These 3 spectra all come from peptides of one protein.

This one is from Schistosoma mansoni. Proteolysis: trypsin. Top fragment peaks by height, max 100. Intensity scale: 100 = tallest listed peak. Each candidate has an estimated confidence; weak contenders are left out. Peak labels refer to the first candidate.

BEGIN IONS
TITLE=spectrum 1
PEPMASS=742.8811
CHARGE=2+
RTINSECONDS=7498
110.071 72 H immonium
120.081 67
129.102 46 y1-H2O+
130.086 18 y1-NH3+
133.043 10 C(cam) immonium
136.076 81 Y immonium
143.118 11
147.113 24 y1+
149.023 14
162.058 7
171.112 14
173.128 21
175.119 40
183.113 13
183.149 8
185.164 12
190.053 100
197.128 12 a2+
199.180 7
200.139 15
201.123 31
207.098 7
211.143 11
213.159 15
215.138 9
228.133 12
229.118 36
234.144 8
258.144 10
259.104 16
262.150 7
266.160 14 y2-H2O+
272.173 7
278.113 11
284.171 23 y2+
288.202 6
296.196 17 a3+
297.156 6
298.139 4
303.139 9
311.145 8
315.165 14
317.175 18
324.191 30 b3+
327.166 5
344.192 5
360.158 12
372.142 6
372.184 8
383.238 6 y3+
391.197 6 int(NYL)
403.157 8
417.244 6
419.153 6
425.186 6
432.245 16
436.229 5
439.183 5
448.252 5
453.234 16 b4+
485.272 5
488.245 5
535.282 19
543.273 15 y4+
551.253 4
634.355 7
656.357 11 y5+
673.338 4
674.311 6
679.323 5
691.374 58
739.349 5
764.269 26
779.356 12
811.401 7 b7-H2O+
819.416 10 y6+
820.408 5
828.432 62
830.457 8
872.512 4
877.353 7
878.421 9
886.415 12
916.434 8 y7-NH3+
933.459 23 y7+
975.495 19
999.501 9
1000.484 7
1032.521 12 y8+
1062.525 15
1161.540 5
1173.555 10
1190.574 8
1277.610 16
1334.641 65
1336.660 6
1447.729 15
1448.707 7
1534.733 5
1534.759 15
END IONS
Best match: [-17.0265]-QLVEVNYLC[+57.0215]VHK
Reliability: near certain

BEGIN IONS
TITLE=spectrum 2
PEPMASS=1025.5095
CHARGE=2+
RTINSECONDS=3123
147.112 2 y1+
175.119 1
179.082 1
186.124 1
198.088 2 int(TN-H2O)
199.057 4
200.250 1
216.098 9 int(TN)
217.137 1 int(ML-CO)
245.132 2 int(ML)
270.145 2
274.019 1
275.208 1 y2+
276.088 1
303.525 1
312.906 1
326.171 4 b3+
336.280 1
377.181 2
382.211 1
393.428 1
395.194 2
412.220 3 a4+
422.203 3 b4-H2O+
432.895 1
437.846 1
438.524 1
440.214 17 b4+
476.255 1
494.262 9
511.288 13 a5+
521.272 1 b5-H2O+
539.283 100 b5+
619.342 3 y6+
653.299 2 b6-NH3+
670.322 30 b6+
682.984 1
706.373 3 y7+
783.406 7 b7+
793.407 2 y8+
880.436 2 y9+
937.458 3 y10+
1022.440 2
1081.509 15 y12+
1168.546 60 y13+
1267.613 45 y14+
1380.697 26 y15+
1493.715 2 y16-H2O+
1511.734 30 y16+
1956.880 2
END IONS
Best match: [-17.0265]-QLTNVMLVSGSGSSSGGTEKK
Reliability: near certain

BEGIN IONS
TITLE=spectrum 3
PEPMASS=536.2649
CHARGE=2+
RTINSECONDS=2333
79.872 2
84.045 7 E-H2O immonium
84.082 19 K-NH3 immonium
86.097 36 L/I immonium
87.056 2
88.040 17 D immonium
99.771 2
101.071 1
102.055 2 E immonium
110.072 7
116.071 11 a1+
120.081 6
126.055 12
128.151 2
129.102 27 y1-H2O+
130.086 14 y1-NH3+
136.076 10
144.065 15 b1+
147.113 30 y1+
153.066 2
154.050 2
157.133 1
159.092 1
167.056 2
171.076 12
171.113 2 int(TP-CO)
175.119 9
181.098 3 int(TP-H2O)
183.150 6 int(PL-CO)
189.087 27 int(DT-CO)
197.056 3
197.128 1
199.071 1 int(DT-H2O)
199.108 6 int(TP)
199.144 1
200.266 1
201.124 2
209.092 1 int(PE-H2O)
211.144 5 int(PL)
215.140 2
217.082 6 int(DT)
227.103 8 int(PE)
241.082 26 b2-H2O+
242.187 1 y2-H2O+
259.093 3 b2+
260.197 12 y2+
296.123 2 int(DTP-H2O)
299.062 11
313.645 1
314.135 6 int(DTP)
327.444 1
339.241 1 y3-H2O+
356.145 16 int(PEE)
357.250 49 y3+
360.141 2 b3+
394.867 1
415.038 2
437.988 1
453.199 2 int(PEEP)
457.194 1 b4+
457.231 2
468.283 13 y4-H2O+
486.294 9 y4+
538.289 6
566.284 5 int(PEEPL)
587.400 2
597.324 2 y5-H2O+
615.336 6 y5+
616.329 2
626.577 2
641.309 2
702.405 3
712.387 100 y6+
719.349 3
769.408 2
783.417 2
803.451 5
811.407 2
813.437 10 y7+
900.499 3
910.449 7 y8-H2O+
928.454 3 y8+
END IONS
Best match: [+42.0106]-TDTPEEPLK
Reliability: near certain

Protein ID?
Glycylpeptide N-tetradecanoyltransferase (A0A3Q0KKD2).

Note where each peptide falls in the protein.
TDTPEEPLK (2-10), QLTNVMLVSGSGSSSGGTEKK (52-72), QLVEVNYLCVHK (203-214).

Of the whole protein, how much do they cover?
Covered residues: 42/458 (9%).